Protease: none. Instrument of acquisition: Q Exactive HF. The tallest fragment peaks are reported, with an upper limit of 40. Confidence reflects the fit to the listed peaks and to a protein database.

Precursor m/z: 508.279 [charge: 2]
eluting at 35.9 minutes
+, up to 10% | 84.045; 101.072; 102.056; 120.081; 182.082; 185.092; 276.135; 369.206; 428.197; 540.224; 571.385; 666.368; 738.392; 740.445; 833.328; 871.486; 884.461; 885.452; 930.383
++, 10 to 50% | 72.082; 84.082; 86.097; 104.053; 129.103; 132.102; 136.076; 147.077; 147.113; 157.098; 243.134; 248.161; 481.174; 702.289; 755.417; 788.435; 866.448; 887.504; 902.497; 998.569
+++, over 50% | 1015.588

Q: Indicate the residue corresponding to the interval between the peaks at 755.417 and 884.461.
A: gap=129.044; residue=glutamate (E); residue mass=129.043

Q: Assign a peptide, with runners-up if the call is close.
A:
1) QVRAQTAEL	0.99

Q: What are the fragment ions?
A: imm(V) (72.082) | imm(E-H2O) (84.045) | imm(L/I) (86.097) | a1 (101.072) | imm(E) (102.056) | y1 (132.102) | y2-H2O (243.134) | b7-H2O 2+ (369.206) | b6-H2O (666.368) | b7-NH3 (738.392) | b7 (755.417) | y7 (788.435) | b8-H2O (866.448) | b8 (884.461) | y8 (887.504)

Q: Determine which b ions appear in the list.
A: b7 and b8.